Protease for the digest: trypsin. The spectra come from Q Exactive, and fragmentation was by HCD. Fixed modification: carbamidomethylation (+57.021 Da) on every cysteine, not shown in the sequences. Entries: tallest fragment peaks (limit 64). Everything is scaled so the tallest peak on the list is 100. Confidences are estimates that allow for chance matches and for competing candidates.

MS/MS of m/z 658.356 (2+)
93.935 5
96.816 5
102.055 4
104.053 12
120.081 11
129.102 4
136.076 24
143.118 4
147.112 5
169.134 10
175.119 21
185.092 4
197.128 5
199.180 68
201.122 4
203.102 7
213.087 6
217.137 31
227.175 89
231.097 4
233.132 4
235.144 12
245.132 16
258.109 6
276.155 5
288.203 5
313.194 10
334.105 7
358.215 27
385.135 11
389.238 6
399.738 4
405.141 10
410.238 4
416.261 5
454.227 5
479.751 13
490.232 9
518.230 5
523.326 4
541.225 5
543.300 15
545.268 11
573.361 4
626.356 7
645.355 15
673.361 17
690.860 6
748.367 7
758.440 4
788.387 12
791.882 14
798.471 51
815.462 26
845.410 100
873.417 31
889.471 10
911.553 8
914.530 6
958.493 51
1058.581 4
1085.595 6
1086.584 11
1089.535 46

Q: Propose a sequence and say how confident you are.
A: LLMLGDQEQIR
Confidence: 99%

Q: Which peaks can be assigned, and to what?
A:
* 845.410 = y7
* 227.175 = b2
* 199.180 = a2
* 958.493 = y8
* 1089.535 = y9
* 217.137 = int(LM-CO)
* 358.215 = b3
* 175.119 = y1
* 673.361 = y5
* 245.132 = int(LM)
* 479.751 = y8^2
* 788.387 = y6
* 104.053 = Imm-M
* 545.268 = y9^2
* 258.109 = int(QE)
* 288.203 = y2
* 416.261 = y3
* 102.055 = Imm-E

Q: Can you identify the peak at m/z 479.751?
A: m/z 479.751 corresponds to y8^2, i.e. the last 8 residues (LGDQEQIR), charge 2+.

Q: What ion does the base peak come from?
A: The ion at m/z 845.410 is y7, corresponding to the last 7 residues (GDQEQIR), charge 1+.